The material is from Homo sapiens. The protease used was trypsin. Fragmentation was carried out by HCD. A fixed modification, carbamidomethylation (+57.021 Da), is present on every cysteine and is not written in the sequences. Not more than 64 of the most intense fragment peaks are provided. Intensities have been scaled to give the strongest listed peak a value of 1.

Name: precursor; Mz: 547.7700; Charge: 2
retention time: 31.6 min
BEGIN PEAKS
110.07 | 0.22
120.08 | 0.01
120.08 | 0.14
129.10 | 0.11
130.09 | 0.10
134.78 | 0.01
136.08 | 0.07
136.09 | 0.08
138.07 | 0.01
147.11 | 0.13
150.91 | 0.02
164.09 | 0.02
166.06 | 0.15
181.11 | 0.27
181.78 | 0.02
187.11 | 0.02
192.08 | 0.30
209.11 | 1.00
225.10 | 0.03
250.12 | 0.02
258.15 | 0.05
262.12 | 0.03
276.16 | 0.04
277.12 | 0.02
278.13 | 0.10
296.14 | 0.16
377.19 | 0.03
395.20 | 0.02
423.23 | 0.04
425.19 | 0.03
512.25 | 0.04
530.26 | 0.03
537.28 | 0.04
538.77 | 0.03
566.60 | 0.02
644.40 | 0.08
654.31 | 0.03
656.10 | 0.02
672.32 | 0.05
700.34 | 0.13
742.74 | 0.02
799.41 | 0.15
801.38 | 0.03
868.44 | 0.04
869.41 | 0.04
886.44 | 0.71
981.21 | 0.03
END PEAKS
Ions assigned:
y1: 147.11
y2: 276.16
y3: 423.23
y4: 537.28
y5: 700.34
y6: 799.41
y7: 886.44
y8^2: 512.25
b2: 209.11
b3: 296.14
b6: 672.32
y1-H2O: 129.10
y1-NH3: 130.09
y2-H2O: 258.15
y7-NH3: 869.41
b3-H2O: 278.13
b6-H2O: 654.31
b7-H2O: 801.38
a2: 181.11
parent-H2O^2: 538.77
int SV: 187.11
int HS: 225.10
int NF: 262.12
int FE: 277.12
int YNF: 425.19
immonium H: 110.07
immonium F: 120.08
immonium Y: 136.08
Putative peptide: AHSVYNFEK [confident, 99%]
Modified residues: none
Monoisotopic mass: 1093.5193 Da
Explained intensity: 80%
From protein: Origin recognition complex subunit 4 (ORC4, O43929)
Residues: 361-369
Species: Homo sapiens